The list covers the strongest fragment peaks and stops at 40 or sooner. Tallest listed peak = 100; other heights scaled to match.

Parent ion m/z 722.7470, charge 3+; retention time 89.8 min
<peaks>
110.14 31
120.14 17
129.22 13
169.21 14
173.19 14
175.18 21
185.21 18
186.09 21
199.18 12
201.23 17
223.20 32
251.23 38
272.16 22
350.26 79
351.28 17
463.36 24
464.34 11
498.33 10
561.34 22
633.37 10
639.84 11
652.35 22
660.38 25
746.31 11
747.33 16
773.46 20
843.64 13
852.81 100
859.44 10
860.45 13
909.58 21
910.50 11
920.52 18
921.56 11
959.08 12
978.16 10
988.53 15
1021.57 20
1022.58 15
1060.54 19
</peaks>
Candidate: VLHLPTVAEK[Carbamidomethyl]TFLVTIGDR
Reliability: 0.55
Other contenders: none close
Measured neutral mass: 2165.219 Da
Interpreted peaks: 110.14 (immonium H) | 120.14 (immonium F) | 175.18 (y1) | 185.21 (a2) | 223.20 (b4-18^2+) | 272.16 (y2-18) | 350.26 (b3) | 351.28 (b3 isotope) | 463.36 (b4) | 561.34 (y5) | 652.35 (y17^3+) | 660.38 (y6) | 773.46 (y7) | 843.64 (y15-18^2+) | 852.81 (y15^2+) | 920.52 (y8) | 921.56 (y8 isotope) | 1021.57 (y9) | 1022.58 (y9 isotope)

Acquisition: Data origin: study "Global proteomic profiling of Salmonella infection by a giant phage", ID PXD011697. The sample: organism: Salmonella enterica serovar Typhimurium; material: cells; medium: M9CA medium with glucose. Enzyme used for proteolysis: trypsin. Note that the instrument was Orbitrap Fusion Lumos. Fragment tolerance: 0.5 m/z.